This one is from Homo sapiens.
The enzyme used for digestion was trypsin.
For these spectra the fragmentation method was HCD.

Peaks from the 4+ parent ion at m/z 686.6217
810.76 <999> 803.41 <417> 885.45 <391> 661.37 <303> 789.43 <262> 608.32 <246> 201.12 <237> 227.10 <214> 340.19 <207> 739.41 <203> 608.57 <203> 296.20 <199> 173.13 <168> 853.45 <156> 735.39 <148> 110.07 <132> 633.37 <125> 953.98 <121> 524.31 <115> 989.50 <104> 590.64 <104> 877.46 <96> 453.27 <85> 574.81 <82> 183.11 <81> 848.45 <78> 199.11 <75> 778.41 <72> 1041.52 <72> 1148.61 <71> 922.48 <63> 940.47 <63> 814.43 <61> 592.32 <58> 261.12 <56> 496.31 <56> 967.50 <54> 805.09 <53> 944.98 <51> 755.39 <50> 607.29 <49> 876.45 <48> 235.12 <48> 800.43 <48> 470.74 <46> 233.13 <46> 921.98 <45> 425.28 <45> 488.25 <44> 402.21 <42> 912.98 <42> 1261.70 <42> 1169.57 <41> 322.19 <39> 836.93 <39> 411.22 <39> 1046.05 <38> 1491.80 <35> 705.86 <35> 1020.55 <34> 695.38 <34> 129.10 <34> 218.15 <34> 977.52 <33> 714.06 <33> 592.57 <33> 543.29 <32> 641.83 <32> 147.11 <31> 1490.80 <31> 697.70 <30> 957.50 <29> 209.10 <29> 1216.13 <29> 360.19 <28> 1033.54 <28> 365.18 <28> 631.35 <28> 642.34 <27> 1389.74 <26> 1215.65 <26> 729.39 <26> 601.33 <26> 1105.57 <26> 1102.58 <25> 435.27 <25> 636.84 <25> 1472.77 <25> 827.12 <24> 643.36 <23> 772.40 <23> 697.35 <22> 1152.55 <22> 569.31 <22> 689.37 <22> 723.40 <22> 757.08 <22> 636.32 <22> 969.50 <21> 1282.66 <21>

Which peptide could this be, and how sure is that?
ISIPELLAHPYVQIQTHPVNQM(ox)AK, 0.99

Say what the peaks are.
y_1 147.11; y_2 218.15; y_3 365.18; y_5 607.29; y_7 803.41; y_7 2+ 402.21; y_8 940.47; y_8 2+ 470.74; y_9 1041.52; y_10 1169.57; y_11 1282.66; y_11 2+ 641.83; y_12 2+ 705.86; y_13 2+ 755.39; y_14 2+ 836.93; y_15 2+ 885.45; y_15 3+ 590.64; y_16 2+ 953.98; y_16 3+ 636.32; y_17 2+ 989.50; y_18 2+ 1046.05; y_18 3+ 697.70; y_19 2+ 1102.58; y_19 3+ 735.39; y_20 3+ 778.41; y_21 3+ 810.76; y_21 4+ 608.32; y_22 3+ 848.45; y_23 3+ 877.46; b_2 201.12; y_1-H2O 129.10; y_5-CH4SO 543.29; y_7-CH4SO 739.41; y_9-CH4SO 977.52; y_10-CH4SO 1105.57; y_10-NH3 1152.55; y_12-NH3 2+ 697.35; y_13-CH4SO 2+ 723.40; y_15-CH4SO 2+ 853.45; y_15-H2O 2+ 876.45; y_16-CH4SO 2+ 921.98; y_16-H2O 2+ 944.98; y_17-CH4SO 2+ 957.50; b_2-H2O 183.11; b_3-H2O 296.20; a_2 173.13; int. PE-CO 199.11; int. AH 209.10; int. PE 227.10; int. PY-CO 233.13; int. HP 235.12; int. PY 261.12; int. LAH 322.19; int. IPE 340.19; int. PYV 360.19; int. LLAH 435.27; int. IPEL 453.27; int. PYVQ 488.25; int. PELLA 524.31; int. PYVQI 601.33; int. PELLAH 661.37; int. PYVQIQ 729.39; H immonium 110.07; y_21 4+ isotope 608.57; y_16-CH4SO 2+ isotope 922.48